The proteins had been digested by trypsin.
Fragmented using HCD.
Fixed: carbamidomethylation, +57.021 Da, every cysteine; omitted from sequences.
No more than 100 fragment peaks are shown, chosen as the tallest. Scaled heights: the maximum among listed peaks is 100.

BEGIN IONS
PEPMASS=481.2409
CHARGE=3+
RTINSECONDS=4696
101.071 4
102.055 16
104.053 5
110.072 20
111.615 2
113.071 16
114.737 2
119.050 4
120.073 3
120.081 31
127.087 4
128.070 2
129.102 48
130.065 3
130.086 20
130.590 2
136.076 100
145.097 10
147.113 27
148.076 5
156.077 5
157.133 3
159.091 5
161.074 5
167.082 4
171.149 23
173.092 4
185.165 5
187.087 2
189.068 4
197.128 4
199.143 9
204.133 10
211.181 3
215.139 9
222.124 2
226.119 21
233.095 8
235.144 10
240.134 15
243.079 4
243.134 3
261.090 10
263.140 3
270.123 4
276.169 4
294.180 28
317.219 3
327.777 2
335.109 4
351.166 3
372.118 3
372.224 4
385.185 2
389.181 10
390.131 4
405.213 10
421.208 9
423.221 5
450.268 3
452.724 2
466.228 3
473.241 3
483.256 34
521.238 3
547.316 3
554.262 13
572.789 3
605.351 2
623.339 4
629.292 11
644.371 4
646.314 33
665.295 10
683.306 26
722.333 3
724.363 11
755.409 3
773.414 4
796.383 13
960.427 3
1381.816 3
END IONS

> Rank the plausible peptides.
KEPQYLEMEFK, probability 99%

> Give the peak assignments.
101.071 is imm. Q; 102.055 is imm. E; 104.053 is imm. M; 120.081 is imm. F; 129.102 is y1-H2O; 130.086 is y1-NH3; 136.076 is imm. Y; 147.113 is y1; 215.139 is internal-LE-CO; 226.119 is internal-PQ; 233.095 is internal-EM-CO; 240.134 is b2-H2O; 243.079 is internal-EM-H2O; 243.134 is internal-LE; 261.090 is internal-EM; 276.169 is y2-H2O; 294.180 is y2; 372.118 is internal-EME-H2O; 389.181 is internal-PQY; 390.131 is internal-EME; 405.213 is y3-H2O; 423.221 is y3; 466.228 is b4-NH3; 483.256 is b4; 554.262 is y4; 629.292 is b5-NH3; 646.314 is b5; 665.295 is y5-H2O; 683.306 is y5; 796.383 is y6